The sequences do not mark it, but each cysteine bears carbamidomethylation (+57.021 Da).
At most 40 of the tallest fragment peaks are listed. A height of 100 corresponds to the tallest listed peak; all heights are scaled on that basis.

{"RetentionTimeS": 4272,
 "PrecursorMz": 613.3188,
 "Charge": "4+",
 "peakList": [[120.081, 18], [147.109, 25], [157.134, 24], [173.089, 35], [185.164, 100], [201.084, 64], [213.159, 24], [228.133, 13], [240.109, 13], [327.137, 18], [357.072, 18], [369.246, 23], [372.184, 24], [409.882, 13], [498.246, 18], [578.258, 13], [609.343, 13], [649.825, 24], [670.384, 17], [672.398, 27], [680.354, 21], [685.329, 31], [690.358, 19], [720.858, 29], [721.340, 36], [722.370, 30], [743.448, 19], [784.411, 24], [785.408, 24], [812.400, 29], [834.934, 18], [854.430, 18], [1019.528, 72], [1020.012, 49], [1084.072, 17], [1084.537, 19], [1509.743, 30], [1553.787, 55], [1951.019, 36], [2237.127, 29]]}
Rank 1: VLAESGLNIIAATSLTDAAQQVVK with a calcium ion in place of two protons (+37.947 Da) (unlocalised) (prob. 0.40)
Measured neutral mass: 2449.246 Da
Ion assignments: 185.164 a2, 1019.528 y20²⁺, 1553.787 y15, 1951.019 y19, 685.329 y13²⁺, 720.858 y14²⁺, 672.398 y6, 213.159 b2, 785.408 b8 iso1, 649.825 y12²⁺, 784.411 b8, 743.448 y7, 670.384 b7, 228.133 internal LN

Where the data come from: The sample was digested using trypsin. Spectrometer: Orbitrap Fusion.